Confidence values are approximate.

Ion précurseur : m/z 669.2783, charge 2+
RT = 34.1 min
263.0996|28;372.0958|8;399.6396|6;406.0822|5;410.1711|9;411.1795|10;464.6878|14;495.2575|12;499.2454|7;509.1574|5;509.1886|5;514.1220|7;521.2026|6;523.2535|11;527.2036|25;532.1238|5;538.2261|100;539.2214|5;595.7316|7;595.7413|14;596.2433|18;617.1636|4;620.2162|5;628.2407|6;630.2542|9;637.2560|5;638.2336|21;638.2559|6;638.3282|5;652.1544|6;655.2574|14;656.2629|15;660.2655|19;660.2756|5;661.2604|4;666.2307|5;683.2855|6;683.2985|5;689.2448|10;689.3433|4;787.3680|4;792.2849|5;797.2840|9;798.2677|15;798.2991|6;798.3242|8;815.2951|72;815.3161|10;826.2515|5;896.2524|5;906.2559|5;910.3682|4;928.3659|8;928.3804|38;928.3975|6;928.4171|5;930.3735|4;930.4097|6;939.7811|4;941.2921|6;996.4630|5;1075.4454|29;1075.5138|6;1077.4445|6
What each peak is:
527.20 → y3
655.26 → y4
815.30 → y5
928.38 → y6
464.69 → y6²⁺
1075.45 → y7
538.23 → y7²⁺
595.74 → y8²⁺
263.10 → b2
410.17 → b3
523.25 → b4
683.29 → b5
509.19 → y3-H2O
638.23 → y4-NH3
798.27 → y5-NH3
399.64 → y5-NH3²⁺
495.26 → a4
660.27 → precursor-H2O²⁺
372.10 → int. QY(+79.97)
509.16 → int. QY(+79.97)H
532.12 → int. C(+57.02)QY(+79.97)
596.24 → y8²⁺ iso1
Best candidate: FDFLC(+57.02)QY(+79.97)HK (secure)
Elemental formula: C59H81N14O18PS
Theoretical neutral mass: 1336.5312 Da
Precursor error: +8.1 ppm
Intensity explained: 65%
Bonds covered: 6 of 8
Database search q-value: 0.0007
Source protein: Obg-like ATPase 1 (OLA1, Q9NTK5)
Protein positions: 71-79
Measured neutral mass: 1336.542 Da

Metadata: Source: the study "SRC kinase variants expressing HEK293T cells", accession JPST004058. Species: Homo sapiens. The sample: strain: HEK293T; material: cell lysate; extract: TiO2 phosphopeptide enrichment. The digest was prepared with trypsin.